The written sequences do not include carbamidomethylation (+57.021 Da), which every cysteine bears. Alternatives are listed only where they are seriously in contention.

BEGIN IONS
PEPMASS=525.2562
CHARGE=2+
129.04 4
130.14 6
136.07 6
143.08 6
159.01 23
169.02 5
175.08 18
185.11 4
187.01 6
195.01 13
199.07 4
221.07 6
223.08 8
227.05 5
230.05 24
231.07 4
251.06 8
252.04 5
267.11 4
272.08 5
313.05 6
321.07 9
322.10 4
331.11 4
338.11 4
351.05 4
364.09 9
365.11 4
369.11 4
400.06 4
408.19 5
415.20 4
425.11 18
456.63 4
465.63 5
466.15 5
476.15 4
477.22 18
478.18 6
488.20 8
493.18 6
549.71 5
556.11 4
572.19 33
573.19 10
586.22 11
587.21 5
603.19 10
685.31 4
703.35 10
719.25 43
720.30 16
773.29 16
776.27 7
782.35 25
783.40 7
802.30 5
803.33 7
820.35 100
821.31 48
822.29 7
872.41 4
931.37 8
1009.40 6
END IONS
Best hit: TQTFFSYR
Match probability: 0.99
PTMs: none | Elemental formula: C49H68N12O14 | Theoretical neutral mass: 1048.4978 Da | Mass error: +0.0 ppm | Intensity explained: 53% | Backbone bonds with an ion: 6 of 7 | From protein: Carbohydrate-selective porin OprB (Tery_0838, Q117S3) | Location: 211-218 | Precursor neutral mass: 1048.498 Da
Annotated peaks: 136.07 [Y immonium] | 175.08 [y1] | 230.05 [b2] | 313.05 [b3-18] | 321.07 [y2-17] | 331.11 [b3] | 338.11 [y2] | 408.19 [y3-17] | 425.11 [y3] | 478.18 [b4] | 572.19 [y4] | 573.19 [y4 isotope] | 719.25 [y5] | 720.30 [y5 isotope] | 802.30 [y6-18] | 803.33 [y6-17] | 820.35 [y6] | 821.31 [y6 isotope] | 931.37 [y7-17]

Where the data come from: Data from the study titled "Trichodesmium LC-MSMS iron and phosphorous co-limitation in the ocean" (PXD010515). The biological source of the sample is Trichodesmium erythraeum IMS101. Conditions of this sample: strain: IMS101. The peptides come from proteins digested with trypsin. MS used: Orbitrap Fusion. Fragment masses are of low resolution, good to about 0.5 m/z.